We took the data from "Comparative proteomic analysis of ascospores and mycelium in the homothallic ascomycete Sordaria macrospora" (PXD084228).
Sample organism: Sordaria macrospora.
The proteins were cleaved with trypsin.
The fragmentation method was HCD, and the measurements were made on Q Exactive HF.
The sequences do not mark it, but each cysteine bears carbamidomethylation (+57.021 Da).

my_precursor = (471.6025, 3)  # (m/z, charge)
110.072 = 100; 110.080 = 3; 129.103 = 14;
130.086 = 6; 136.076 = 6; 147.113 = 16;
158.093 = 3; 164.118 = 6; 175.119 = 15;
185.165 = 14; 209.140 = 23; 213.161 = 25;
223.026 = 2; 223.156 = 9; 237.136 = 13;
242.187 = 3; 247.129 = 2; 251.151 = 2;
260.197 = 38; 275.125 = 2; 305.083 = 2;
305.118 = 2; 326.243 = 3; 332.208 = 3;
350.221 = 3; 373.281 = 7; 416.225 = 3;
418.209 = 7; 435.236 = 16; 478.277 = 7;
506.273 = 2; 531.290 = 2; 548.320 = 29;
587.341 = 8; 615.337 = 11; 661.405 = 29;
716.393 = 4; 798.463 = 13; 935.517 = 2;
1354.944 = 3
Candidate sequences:
* HVLQHHILPYR [near certain]
Mods: none
Formula: C66H101N21O14
Calculated mass: 1411.7837 Da
Intensity explained: 75%
Protein: FAS1 domain-containing protein (SMACR_01367, A0A8S8ZUV7)
Location: 178-188
Neutral mass: 1411.786 Da
Order taken from the database: H1-V2, P9-Y10
Annotated peaks:
mz,ion
175.119,y1
435.236,y3
548.320,y4
661.405,y5
798.463,y6
935.517,y7
237.136,b2
350.221,b3
478.277,b4
615.337,b5
158.093,y1-17
418.209,y3-17
531.290,y4-17
332.208,b3-18
209.140,a2
587.341,a5
185.165,internal VL-28
213.161,internal VL
223.156,internal HI-28
247.129,internal HH-28
251.151,internal HI
275.125,internal HH
110.072,H immonium
136.076,Y immonium